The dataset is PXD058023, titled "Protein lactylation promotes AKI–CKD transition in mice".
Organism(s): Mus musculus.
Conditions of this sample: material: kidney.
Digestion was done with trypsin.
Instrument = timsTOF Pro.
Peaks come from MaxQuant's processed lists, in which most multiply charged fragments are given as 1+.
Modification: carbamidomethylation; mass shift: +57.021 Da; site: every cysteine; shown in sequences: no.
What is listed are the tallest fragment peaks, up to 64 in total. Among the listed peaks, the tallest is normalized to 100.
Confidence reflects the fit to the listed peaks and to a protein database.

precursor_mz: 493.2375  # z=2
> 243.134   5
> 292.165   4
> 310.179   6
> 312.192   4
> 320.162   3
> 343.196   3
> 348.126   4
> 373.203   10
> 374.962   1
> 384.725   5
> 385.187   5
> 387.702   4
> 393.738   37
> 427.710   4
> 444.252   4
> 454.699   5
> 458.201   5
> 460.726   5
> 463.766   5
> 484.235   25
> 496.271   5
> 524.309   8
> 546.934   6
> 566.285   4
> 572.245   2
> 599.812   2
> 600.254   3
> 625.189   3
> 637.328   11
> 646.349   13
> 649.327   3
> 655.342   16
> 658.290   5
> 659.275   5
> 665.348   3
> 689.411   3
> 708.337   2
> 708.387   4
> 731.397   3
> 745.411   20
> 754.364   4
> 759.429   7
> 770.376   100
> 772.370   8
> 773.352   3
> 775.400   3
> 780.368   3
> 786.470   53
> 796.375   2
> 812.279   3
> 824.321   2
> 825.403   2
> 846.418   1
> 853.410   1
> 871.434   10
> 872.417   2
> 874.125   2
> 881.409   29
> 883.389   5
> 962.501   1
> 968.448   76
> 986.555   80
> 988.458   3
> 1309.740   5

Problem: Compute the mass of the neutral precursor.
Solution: That works out to 984.460 Da: (m/z − 1.00728) × 2.

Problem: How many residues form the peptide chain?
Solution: It contains 7 residues.

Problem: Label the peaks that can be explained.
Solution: 292.165 [y2-H2O] | 310.179 [y2] | 348.126 [int(TDM)] | 427.710 [y6-NH3(2+)] | 484.235 [precursor-H2O(2+)] | 524.309 [y3] | 655.342 [y4] | 658.290 [b5-H2O] | 659.275 [b5-NH3] | 770.376 [y5] | 853.410 [y6-H2O] | 871.434 [y6]

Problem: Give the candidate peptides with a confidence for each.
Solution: {"NTDMK(+86.04)YK": "probable"}